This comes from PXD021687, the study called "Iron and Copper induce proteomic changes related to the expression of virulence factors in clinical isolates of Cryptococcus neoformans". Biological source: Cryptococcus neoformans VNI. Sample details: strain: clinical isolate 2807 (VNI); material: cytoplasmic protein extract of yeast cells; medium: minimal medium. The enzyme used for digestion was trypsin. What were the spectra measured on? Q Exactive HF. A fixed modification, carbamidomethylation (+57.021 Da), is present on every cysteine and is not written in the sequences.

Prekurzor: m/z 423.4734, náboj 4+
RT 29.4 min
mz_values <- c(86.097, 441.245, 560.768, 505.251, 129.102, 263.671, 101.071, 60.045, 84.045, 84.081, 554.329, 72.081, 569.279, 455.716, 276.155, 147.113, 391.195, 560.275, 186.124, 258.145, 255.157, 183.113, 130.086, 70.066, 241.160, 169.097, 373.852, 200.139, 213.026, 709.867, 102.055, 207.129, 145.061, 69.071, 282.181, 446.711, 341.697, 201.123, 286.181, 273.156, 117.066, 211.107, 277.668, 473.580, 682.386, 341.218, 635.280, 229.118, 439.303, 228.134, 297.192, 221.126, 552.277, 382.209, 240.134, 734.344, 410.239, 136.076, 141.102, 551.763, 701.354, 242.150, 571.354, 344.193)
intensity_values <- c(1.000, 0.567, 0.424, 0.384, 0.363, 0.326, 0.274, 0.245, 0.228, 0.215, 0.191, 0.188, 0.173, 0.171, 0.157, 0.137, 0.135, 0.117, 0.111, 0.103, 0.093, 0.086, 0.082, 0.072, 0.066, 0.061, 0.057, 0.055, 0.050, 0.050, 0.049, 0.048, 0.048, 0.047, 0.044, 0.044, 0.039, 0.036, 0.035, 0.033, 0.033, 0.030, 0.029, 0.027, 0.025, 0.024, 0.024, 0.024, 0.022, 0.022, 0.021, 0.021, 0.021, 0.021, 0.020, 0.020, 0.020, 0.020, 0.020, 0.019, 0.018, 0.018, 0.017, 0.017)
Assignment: SGKPAIQVEYRGEEK (prob. 0.99)
Matched intensity: 86%; Bonds covered: 9 of 14; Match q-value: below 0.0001; Species: Cryptococcus neoformans; Precursor neutral mass: 1689.864 Da; Order not fixed by the main ion series: S1-G2, P4-A5, Y10-E13
Annotation:
60.045	a_1
70.066	imm. P
72.081	imm. V
84.045	imm. E-H2O
84.081	imm. K-NH3
86.097	imm. L/I
101.071	imm. Q
102.055	imm. E
117.066	a_2
129.102	y_1-H2O
130.086	y_1-NH3
136.076	imm. Y
141.102	internal PA-CO
145.061	b_2
147.113	y_1
169.097	internal PA
186.124	internal GK
200.139	internal QV-CO
201.123	internal VE-CO
211.107	internal VE-H2O
221.126	b_5++
228.134	internal QV
229.118	internal VE
242.150	internal IQ
258.145	y_2-H2O
273.156	b_3
276.155	y_2
277.668	b_6++
282.181	internal PAI
297.192	internal KPA
341.218	internal IQV
341.697	b_7++
391.195	y_6++
410.239	internal PAIQ
441.245	b_5
446.711	y_7-H2O++
455.716	y_7++
473.580	y_12+++
505.251	y_8++
554.329	b_6
560.275	y_9-H2O++
560.768	y_9-NH3++
569.279	y_9++
682.386	b_7
701.354	y_12-NH3++
709.867	y_12++